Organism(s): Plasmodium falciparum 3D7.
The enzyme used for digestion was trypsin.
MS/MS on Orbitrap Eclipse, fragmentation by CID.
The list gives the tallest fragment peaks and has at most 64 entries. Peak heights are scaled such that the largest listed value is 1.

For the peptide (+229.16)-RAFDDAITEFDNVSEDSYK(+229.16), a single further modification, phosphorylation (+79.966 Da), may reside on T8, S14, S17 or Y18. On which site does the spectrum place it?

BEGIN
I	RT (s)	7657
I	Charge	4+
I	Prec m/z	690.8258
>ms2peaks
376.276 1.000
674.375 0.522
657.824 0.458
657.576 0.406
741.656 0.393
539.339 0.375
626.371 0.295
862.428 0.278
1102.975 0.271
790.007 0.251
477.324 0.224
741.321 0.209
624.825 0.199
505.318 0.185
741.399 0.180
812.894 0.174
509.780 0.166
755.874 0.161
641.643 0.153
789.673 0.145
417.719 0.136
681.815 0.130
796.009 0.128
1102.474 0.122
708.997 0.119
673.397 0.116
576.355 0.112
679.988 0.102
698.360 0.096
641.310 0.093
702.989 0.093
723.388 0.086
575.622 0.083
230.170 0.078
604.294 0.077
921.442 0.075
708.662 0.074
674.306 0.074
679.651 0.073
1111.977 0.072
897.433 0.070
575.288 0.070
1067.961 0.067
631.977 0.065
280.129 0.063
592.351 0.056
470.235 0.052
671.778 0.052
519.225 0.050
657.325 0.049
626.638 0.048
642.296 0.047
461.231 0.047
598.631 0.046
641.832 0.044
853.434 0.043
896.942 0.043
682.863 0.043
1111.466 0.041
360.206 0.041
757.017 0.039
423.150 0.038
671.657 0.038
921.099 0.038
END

y_3 at 626.371, y_4 at 741.399 and b_16++ at 1067.961 will fit S14 but will not fit S17. Judged by y_2 at 539.339, y_3 at 626.371 and y_4 at 741.399, the fit is to S14 and not to Y18. Putting the modification on S14 matches b_9++ at 624.825, b_12++ at 812.894 and b_13++ at 862.428; putting it on T8 does not. Result: site S14, (+229.16)-RAFDDAITEFDNVS(+79.97)EDSYK(+229.16).

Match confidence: almost certain
What each peak is: 376.276 y_1; 539.339 y_2; 626.371 y_3; 741.399 y_4; 519.225 y_6++; 360.206 b_4++; 417.719 b_5++; 509.780 b_7++; 624.825 b_9++; 698.360 b_10++; 755.874 b_11++; 812.894 b_12++; 862.428 b_13++; 1067.961 b_16++; 723.388 y_4-H2O; 470.235 y_6-H3PO4++; 896.942 b_14-H3PO4++; 1102.474 b_17-H2O++; 1102.975 b_17-NH3++; 230.170 intact tag